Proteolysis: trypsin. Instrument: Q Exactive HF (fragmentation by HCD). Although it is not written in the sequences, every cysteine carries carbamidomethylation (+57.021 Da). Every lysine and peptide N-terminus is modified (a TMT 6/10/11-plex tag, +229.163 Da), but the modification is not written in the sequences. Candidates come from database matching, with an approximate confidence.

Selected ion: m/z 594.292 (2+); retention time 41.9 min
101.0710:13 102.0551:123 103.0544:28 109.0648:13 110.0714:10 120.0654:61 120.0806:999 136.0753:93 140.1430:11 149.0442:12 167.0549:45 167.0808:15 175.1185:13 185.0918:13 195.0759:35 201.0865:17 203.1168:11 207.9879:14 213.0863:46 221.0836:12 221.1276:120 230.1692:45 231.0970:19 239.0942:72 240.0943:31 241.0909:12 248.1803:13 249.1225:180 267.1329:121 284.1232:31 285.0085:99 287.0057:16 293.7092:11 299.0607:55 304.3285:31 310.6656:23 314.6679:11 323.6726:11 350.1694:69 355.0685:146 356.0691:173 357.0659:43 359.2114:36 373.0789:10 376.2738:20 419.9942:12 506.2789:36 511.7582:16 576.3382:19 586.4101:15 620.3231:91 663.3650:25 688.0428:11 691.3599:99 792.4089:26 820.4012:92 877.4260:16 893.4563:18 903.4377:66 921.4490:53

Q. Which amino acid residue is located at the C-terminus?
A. Threonine [T].

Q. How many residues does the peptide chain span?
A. 8 residues in total.

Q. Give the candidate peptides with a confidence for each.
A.
  EFNAETFT 0.99

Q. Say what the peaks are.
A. 102.06 [y1-H2O+], 120.07 [y1+], 120.08 [imm(F)], 201.09 [internal AE], 213.09 [internal ET-H2O], 230.17 [intact tag], 231.10 [internal ET], 249.12 [y2-H2O+], 267.13 [y2+], 350.17 [y3-H2O+], 359.21 [b1+], 506.28 [b2+], 620.32 [b3+], 663.37 [a4+], 691.36 [b4+], 792.41 [a5+], 820.40 [b5+], 893.46 [a6+], 903.44 [b6-H2O+], 921.45 [b6+]

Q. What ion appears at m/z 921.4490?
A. At m/z 921.4490: b6+, corresponding to the first 6 residues (EFNAET), charge 1+.